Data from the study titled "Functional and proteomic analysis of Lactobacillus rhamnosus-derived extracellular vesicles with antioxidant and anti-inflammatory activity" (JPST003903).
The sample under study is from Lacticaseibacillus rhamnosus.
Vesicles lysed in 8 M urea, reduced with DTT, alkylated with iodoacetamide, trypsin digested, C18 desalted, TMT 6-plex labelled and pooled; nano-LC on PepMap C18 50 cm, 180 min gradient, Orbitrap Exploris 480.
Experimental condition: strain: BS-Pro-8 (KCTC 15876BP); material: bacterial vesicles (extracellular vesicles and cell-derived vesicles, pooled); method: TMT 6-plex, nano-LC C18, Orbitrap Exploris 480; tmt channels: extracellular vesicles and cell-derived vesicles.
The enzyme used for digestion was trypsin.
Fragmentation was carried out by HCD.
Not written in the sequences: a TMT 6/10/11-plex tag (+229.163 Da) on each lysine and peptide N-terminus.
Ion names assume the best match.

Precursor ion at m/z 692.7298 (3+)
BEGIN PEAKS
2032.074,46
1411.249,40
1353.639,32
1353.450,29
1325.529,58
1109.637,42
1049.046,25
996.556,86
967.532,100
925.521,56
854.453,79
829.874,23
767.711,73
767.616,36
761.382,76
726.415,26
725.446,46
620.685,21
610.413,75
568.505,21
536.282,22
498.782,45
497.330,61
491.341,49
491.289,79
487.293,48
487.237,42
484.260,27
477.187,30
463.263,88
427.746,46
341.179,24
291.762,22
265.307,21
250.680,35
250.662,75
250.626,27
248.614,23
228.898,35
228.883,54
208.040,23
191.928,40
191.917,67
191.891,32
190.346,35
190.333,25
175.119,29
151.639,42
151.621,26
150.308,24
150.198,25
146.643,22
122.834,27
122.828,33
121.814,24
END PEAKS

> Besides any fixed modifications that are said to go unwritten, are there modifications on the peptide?
No modifications to list.

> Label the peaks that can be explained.
y1 (175.12), y4 (484.26), b3 (497.33), b4 (610.41), b5 (725.45), y7 (854.45), b7 (925.52), y8 (967.53), b8 (996.56), b9 (1109.64)

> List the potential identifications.
GPLIDEAALLEQLTAHR (confidence 99%)

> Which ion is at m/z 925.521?
The peak at m/z 925.521 is assigned to b7, which represents the first 7 residues (GPLIDEA), charge 1+.

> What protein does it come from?
Hydroxyacid dehydrogenase (BWR10_01095, A0A5P5ZB94), residues 239 to 255; the same sequence is also encoded elsewhere (other genes: 1).